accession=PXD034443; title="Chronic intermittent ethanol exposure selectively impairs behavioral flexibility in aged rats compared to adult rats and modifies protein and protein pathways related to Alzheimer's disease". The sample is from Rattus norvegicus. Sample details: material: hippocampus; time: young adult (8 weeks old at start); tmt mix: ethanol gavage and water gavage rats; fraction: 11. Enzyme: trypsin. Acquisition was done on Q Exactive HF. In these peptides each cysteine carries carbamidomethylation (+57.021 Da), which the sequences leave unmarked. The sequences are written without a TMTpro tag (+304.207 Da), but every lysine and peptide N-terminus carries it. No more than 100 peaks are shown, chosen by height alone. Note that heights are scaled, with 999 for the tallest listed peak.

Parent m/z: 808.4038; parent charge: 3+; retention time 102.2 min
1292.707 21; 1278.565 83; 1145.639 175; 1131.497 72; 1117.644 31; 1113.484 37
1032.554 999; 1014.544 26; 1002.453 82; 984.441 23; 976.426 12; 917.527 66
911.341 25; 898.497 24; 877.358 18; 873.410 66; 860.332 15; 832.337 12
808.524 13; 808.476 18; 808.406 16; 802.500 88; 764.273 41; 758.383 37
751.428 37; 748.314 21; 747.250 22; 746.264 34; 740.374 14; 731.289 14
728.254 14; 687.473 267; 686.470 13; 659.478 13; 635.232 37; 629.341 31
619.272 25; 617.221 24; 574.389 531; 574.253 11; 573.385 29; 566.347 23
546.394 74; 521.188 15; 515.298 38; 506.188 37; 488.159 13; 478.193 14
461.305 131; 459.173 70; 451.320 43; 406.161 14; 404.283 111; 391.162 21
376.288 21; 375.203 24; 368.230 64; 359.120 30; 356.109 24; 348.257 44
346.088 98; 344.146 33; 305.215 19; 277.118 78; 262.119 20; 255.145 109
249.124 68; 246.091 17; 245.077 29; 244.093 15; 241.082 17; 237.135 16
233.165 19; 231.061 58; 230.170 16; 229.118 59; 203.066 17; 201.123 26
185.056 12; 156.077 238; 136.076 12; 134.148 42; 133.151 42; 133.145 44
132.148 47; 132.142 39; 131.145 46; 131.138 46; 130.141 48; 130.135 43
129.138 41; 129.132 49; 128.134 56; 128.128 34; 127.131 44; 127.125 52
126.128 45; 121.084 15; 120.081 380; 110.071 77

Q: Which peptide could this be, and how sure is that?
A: VGIIDDDIFEEDENFLVH (99%)

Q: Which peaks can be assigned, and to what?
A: 110.07: H immonium, 120.08: F immonium, 121.08: F immonium M+1, 126.13: reporter ion, 127.13: reporter ion, 127.13: reporter ion, 128.13: reporter ion, 128.13: reporter ion, 129.13: reporter ion, 129.14: reporter ion, 130.14: reporter ion, 130.14: reporter ion, 131.14: reporter ion, 131.15: reporter ion, 132.14: reporter ion, 132.15: reporter ion, 133.15: reporter ion, 133.15: reporter ion, 134.15: reporter ion, 156.08: y1+, 201.12: int(ID-CO), 203.07: int(DD-CO), 229.12: int(ID), 231.06: int(DD), 237.14: y2-H2O+, 244.09: int(EN), 245.08: int(ED), 249.12: int(FE-CO), 255.15: y2+, 262.12: int(NF), 277.12: int(FE), 305.22: whole tag, 344.15: int(IDD), 346.09: int(DDD), 359.12: int(DEN), 368.23: y3+, 375.20: int(NFL), 376.29: a1+, 391.16: int(ENF), 404.28: b1+, 406.16: int(FEE), 459.17: int(IDDD), 461.31: b2+, 506.19: int(DENF), 515.30: y4+, 521.19: int(FEED), 546.39: a3+, 574.39: b3+, 629.34: y5+, 659.48: a4+, 687.47: b4+, 740.37: y6-H2O+, 758.38: y6+, 802.50: b5+, 808.41: prec+++, 873.41: y7+, 917.53: b6+, 984.44: y8-H2O+, 1002.45: y8+, 1014.54: b7-H2O+, 1032.55: b7+, 1113.48: y9-H2O+, 1117.64: a8+, 1131.50: y9+, 1145.64: b8+, 1278.57: y10+, 1292.71: b9+

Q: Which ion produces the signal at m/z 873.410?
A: For m/z 873.410, the assignment is y7+: the last 7 residues (DENFLVH), charge 1+.

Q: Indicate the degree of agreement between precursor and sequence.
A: Referenced to the computed m/z of 808.4028, the error is +1.3 ppm.